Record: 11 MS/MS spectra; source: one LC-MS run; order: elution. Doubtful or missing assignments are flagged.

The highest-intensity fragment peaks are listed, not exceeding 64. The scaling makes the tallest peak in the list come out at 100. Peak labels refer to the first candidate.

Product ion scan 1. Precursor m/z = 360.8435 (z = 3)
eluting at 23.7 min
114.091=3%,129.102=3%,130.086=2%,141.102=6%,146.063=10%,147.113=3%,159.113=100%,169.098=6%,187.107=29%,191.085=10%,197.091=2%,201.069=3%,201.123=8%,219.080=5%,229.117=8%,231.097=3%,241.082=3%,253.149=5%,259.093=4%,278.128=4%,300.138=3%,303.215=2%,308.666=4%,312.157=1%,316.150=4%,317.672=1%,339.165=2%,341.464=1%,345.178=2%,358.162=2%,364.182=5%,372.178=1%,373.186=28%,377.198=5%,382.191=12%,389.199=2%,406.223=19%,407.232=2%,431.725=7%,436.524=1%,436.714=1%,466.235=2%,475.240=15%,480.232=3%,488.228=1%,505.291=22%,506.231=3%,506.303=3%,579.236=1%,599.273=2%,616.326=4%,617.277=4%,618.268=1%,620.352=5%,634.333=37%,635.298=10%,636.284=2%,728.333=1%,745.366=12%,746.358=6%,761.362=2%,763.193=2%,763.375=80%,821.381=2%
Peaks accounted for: 147.113 y1, 303.215 y2, 406.223 y3, 505.291 y4, 253.149 y4 2+, 634.333 y5, 317.672 y5 2+, 763.375 y6, 382.191 y6 2+, 431.725 y7 2+, 475.240 y8 2+, 219.080 b2, 129.102 y1-H2O, 130.086 y1-NH3, 389.199 y3-NH3, 616.326 y5-H2O, 308.666 y5-H2O 2+, 745.366 y6-H2O, 373.186 y6-H2O 2+, 466.235 y8-H2O 2+, 201.069 b2-H2O, 300.138 b3-H2O, 191.085 a2, 159.113 int(SV-CO), 169.098 int(SV-H2O), 187.107 int(SV), 201.123 int(VE-CO), 229.117 int(VE), 231.097 int(EE-CO), 241.082 int(EE-H2O), 259.093 int(EE), 316.150 int(SVE), 358.162 int(VEE), 488.228 int(EVCR)
Putative peptide: MSVEEVCRK 99%

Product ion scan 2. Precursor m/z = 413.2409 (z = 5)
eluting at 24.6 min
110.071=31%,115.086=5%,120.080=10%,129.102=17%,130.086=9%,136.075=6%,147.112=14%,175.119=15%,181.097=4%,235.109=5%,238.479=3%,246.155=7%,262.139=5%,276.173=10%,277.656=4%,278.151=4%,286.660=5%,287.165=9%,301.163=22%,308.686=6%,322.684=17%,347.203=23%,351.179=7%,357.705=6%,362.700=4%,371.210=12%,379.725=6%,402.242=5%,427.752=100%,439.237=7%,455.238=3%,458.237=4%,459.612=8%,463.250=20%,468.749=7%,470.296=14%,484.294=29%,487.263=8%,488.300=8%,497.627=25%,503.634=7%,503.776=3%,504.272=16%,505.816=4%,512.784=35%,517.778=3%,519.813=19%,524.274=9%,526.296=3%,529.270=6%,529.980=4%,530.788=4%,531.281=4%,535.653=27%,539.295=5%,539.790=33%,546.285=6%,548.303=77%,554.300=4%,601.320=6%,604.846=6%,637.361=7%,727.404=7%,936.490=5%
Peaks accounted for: 175.119 y1, 246.155 y2, 347.203 y3, 286.660 y5 2+, 463.250 y8 2+, 512.784 y9 2+, 548.303 y10 2+, 604.846 y11 2+, 287.165 b4 2+, 322.684 b5 2+, 371.210 b6 2+, 427.752 b7 2+, 484.294 b8 2+, 519.813 b9 2+, 459.612 b12 3+, 497.627 b13 3+, 529.980 b14 3+, 458.237 y4-NH3, 554.300 y5-H2O, 277.656 y5-H2O 2+, 503.776 y9-H2O 2+, 504.272 y9-NH3 2+, 539.295 y10-H2O 2+, 539.790 y10-NH3 2+, 362.700 b6-NH3 2+, 136.075 imm(Y)
Putative peptide: YRPRAPIIAVT(-18.01)RNPQTAR 70%; or YRPRAPIIAVTRNPQT(-18.01)AR 10%; or anything else 20%
These differ only in where the modification sits.

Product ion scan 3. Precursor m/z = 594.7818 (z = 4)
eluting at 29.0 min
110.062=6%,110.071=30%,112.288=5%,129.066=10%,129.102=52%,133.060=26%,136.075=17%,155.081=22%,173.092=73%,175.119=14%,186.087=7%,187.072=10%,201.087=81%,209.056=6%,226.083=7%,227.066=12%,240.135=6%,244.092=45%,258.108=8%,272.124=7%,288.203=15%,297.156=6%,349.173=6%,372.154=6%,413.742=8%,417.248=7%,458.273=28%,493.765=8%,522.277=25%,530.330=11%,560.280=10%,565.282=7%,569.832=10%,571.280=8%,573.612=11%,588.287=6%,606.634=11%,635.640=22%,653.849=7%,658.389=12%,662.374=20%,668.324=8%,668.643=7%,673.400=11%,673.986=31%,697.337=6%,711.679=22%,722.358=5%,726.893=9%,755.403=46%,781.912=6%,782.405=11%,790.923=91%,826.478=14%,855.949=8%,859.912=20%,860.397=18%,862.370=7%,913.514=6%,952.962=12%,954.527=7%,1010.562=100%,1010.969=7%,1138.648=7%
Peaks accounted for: 175.119 y1, 458.273 y4, 673.400 y6, 493.765 y9 2+, 522.277 y10 2+, 859.912 y16 2+, 573.612 y16 3+, 606.634 y17 3+, 952.962 y18 2+, 635.640 y18 3+, 673.986 y19 3+, 711.679 y20 3+, 244.092 b2, 571.280 y11-NH3 2+, 226.083 b2-H2O, 227.066 b2-NH3
Putative peptide: DQLDSVSGRMEN(+0.98)GPSESKPVSR 85%; or anything else 15%

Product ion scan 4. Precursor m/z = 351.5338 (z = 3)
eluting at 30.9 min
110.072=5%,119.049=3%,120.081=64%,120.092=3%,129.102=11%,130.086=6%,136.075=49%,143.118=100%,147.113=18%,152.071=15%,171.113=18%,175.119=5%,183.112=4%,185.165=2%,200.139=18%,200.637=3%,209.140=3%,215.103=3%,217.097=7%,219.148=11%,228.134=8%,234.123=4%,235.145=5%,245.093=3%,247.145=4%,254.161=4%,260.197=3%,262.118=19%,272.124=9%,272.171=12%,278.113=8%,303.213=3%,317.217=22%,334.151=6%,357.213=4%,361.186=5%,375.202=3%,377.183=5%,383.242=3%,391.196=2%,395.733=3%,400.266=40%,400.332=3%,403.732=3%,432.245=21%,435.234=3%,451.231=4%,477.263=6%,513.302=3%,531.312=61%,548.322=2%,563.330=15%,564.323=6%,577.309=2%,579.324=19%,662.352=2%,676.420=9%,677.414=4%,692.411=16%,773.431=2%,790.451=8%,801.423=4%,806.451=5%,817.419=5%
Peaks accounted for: none made
Putative peptide: not identified

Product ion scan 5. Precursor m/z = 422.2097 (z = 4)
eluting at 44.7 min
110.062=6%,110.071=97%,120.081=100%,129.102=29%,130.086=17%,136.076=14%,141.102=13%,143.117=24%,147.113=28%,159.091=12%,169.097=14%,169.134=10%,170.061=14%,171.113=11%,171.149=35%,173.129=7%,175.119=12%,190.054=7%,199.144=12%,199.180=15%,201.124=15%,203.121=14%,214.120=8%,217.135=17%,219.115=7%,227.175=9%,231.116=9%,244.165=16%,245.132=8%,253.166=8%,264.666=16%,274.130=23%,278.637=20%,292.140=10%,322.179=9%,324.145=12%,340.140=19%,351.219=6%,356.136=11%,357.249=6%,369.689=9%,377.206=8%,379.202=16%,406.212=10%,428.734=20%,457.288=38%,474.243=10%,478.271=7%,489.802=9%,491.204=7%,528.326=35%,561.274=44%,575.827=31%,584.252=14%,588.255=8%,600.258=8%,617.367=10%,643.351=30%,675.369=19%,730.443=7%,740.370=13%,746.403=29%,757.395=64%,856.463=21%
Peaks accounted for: 147.113 y1, 244.165 y2, 457.288 y4, 528.326 y5, 264.666 y5 2+, 643.351 y6, 322.179 y6 2+, 757.395 y7, 379.202 y7 2+, 856.463 y8, 428.734 y8 2+, 478.271 y9 2+, 340.140 b2, 129.102 y1-H2O, 130.086 y1-NH3, 740.370 y7-NH3, 406.212 prec-CH4SO 4+, 171.149 int(VV-CO), 199.144 int(VV), 214.120 int(VN), 110.071 imm(H), 120.081 imm(F), 159.091 imm(W)
Putative peptide: HW(+15.99)PFM(+15.99)VVNDAGRPK 30%; or HW(+15.99)P(+15.99)FMVVNDAGRPK 15%; or H(+15.99)WPFM(+15.99)VVNDAGRPK 10%; or HWP(+15.99)FM(+15.99)VVNDAGRPK 10%; or anything else 35%
These differ only in where the modification sits.

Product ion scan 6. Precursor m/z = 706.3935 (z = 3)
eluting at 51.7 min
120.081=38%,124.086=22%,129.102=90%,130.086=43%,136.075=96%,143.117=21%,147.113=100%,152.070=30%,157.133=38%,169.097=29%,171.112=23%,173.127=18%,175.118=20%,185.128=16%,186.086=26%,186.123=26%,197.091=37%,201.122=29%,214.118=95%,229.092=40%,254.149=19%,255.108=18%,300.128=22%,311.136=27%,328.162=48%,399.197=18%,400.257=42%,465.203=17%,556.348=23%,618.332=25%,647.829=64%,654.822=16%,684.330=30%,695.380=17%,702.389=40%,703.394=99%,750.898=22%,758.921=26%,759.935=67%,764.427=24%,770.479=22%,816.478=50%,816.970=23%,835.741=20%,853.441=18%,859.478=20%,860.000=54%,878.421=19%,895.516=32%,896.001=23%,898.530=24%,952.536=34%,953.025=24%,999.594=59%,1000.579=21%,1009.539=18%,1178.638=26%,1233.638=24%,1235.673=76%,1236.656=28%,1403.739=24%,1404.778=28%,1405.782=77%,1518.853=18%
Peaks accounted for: none made
Putative peptide: none found

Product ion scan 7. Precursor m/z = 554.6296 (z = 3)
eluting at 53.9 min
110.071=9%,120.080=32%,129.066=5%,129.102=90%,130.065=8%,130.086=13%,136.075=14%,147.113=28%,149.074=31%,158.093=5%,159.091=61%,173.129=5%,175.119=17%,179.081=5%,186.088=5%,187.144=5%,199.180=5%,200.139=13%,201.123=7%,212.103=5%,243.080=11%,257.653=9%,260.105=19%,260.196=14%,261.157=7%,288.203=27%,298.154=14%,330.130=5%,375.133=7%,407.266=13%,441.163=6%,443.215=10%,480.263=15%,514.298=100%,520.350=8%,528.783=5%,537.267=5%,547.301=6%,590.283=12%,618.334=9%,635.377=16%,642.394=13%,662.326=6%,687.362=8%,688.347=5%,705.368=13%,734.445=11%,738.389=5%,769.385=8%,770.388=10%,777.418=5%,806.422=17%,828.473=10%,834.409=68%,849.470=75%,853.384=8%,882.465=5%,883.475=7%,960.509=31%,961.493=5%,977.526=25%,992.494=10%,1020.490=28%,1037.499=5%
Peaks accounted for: 175.119 y1, 288.203 y2, 514.298 y4, 257.653 y4 2+, 642.394 y5, 828.473 y6, 547.301 b4, 618.334 b5, 705.368 b6, 834.409 b7, 1020.490 b8, 158.093 y1-NH3, 687.362 b6-H2O, 688.347 b6-NH3, 179.081 a1, 992.494 a8, 136.075 imm(Y), 159.091 imm(W)
Putative peptide: (+43.01)-YRALASEWKPEIR 70%; or anything else 30%

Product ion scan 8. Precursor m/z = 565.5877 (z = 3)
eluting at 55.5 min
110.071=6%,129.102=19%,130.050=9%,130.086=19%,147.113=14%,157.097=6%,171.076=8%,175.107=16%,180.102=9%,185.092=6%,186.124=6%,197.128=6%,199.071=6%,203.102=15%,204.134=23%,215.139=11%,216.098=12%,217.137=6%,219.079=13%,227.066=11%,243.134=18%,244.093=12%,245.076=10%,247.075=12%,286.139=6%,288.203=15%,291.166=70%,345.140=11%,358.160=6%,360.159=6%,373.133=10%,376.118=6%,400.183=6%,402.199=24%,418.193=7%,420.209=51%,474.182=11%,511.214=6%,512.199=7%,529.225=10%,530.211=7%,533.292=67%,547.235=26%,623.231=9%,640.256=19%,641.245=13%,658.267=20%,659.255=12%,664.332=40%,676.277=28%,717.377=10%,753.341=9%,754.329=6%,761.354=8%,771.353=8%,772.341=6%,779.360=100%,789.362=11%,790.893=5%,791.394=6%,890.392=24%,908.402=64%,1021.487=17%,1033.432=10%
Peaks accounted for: none made
Putative peptide: unknown

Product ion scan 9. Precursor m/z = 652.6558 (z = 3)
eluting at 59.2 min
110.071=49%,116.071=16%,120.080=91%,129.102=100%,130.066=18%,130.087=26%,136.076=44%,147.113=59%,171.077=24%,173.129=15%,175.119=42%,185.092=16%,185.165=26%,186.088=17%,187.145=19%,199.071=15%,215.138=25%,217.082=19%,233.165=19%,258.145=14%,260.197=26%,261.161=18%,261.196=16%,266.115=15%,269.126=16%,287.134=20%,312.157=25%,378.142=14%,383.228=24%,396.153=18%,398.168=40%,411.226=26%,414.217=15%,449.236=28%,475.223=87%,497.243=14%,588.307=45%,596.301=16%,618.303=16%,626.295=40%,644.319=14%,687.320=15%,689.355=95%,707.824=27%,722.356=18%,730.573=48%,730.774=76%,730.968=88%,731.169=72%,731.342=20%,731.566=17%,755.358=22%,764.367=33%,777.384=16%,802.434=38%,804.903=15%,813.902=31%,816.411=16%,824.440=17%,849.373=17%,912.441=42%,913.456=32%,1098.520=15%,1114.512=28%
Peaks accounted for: 147.113 y1, 449.236 y4, 596.301 y5, 912.441 y8, 1114.512 y9, 626.295 y10 2+, 707.824 y11 2+, 764.367 y12 2+, 813.902 y13 2+, 217.082 b2, 129.102 y1-H2O, 130.087 y1-NH3, 258.145 y2-NH3, 755.358 y12-H2O 2+, 804.903 y13-H2O 2+, 199.071 b2-H2O, 312.157 b3-H2O, 411.226 b4-H2O, 824.440 b7-H2O, 414.217 int(LYH), 110.071 imm(H), 120.080 imm(F), 136.076 imm(Y)
Putative peptide: ESLVLYHW(+15.99)TQSFSSQK 60%; or ESLVLYH(+15.99)WTQSFSSQK 15%; or anything else 25%
These differ only in where the modification sits.

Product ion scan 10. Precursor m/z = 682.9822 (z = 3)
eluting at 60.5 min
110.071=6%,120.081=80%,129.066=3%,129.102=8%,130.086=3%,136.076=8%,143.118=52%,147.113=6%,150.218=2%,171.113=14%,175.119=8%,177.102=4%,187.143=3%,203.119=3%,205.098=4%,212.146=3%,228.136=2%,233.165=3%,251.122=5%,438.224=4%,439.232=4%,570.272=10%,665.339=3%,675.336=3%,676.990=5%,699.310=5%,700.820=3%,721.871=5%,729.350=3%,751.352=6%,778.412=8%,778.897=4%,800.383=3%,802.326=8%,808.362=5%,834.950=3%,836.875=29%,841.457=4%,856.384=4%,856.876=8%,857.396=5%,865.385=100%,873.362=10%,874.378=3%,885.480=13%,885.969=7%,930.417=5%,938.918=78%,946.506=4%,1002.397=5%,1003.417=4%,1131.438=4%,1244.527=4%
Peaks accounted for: 175.119 y1, 439.232 y3, 570.272 y4, 699.310 y5, 802.326 y6, 873.362 y7, 1002.397 y8, 1131.438 y9, 1244.527 y10, 700.820 y11 2+, 751.352 y12 2+, 808.362 y13 2+, 836.875 y14 2+, 865.385 y15 2+, 938.918 y16 2+, 171.113 b2, 856.384 y15-H2O 2+, 856.876 y15-NH3 2+, 930.417 y16-NH3 2+, 143.118 a2, 676.990 prec-H2O 3+, 177.102 int(FG-CO), 205.098 int(FG), 120.081 imm(F), 136.076 imm(Y)
Putative peptide: GLFGGNTRIEEACEMYTR 99%

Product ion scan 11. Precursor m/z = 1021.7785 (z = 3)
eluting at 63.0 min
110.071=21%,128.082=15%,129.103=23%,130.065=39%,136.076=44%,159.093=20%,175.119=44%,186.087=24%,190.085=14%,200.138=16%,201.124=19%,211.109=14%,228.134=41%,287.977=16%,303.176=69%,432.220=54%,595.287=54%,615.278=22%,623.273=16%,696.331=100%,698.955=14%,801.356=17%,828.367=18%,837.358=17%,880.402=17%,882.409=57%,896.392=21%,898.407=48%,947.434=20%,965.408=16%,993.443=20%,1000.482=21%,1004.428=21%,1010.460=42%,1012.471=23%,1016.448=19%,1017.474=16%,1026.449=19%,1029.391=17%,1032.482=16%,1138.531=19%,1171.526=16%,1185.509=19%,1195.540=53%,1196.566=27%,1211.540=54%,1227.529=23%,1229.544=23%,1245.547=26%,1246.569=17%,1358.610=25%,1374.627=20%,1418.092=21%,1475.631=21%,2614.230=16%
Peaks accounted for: none made
Putative peptide: not identified

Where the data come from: The study's record names Homo sapiens and Mus musculus. The enzyme used for digestion was trypsin. Fragmentation = HCD.